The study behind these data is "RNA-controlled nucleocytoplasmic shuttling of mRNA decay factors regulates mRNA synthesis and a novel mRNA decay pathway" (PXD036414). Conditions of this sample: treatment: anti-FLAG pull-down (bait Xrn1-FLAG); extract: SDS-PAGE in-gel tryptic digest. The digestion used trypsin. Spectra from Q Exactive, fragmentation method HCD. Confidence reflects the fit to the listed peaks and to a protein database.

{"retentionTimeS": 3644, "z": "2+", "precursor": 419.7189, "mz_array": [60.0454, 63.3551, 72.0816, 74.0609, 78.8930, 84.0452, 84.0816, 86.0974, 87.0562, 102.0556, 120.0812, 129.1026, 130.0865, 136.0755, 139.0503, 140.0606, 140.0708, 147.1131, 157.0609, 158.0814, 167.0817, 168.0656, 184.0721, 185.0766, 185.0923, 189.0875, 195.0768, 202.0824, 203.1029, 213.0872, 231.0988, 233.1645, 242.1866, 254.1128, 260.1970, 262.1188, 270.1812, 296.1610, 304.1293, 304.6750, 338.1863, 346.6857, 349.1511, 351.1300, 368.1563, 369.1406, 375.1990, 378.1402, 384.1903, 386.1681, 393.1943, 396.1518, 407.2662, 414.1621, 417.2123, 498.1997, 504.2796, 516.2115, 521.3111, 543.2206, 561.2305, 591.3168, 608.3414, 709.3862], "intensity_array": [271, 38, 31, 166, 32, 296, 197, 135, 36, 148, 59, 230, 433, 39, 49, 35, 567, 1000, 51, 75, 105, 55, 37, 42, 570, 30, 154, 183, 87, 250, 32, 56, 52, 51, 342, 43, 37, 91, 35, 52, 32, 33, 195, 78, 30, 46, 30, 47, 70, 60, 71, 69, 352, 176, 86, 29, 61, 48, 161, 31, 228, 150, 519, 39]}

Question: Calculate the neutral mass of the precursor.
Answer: Taking the proton mass 1.00728 off the m/z and then multiplying by 2 gives 837.423 Da.

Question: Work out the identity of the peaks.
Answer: 147.1131 [y1 +K], 260.1970 [y2 +I], 407.2662 [y3 +F], 521.3111 [y4 +N], 608.3414 [y5 +S], 304.6750 [y5^2], 709.3862 [y6 +T], 231.0988 [b2 +ET], 129.1026 [y1-18], 130.0865 [y1-17], 242.1866 [y2-18], 504.2796 [y4-17], 591.3168 [y5-17], 296.1610 [y5-17^2], 346.6857 [y6-17^2], 213.0872 [b2-18], 414.1621 [b4-18], 561.2305 [b5-18], 102.0556 [a1], 203.1029 [a2], 184.0721 [SN-18 internal], 189.0875 [TS internal], 202.0824 [SN internal], 262.1188 [NF internal], 349.1511 [SNF internal], 60.0454 [Imm-S], 74.0609 [Imm-T], 84.0452 [Imm-E-18], 84.0816 [Imm-K-17], 86.0974 [Imm-L/I], 87.0562 [Imm-N], 120.0812 [Imm-F]

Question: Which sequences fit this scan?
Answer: ETSNFIK - near certain

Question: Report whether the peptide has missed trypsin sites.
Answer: Count: 0.

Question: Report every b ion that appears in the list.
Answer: b2.